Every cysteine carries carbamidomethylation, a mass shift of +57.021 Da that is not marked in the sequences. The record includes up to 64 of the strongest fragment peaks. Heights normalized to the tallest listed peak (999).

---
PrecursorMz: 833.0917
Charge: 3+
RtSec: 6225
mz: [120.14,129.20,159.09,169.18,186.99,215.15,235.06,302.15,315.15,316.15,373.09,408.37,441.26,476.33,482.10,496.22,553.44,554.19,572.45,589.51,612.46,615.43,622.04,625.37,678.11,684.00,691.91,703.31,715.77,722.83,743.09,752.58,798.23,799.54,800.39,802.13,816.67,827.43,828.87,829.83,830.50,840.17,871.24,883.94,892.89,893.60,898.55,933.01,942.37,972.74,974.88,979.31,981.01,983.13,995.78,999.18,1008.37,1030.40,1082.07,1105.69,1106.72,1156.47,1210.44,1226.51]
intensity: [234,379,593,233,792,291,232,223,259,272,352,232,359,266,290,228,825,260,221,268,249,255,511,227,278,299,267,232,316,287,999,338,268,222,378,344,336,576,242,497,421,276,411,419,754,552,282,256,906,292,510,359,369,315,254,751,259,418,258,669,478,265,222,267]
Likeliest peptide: GEADELVWLLEHPPLYTAGTSAK
Match confidence: 90%
Runners-up: none found
Monoisotopic mass: 2496.2537 Da
Precursor error: -0.2 ppm
Explained intensity: 38%
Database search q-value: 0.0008
Peak annotations:
- y8, 798.23
- y10, 1008.37
- y11, 1105.69
- y11++, 553.44
- y12++, 622.04
- y14++, 743.09
- y15++, 799.54
- y16++, 892.89
- y17++, 942.37
- y21++, 1156.47
- b2, 186.99
- b4, 373.09
- b6, 615.43
- y17-H2O++, 933.01
- parent-H2O+++, 827.43
- immonium W, 159.09
- y11 isotope, 1106.72

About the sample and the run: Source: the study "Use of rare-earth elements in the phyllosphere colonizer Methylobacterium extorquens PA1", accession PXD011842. The sample originates from Methylorubrum extorquens PA1. Recorded for this sample: strain: PA1; material: bacterial cells. The digesting enzyme was trypsin. Mass spectrometer Orbitrap Fusion, fragmentation HCD. Fragment masses are of low resolution, good to about 0.5 m/z.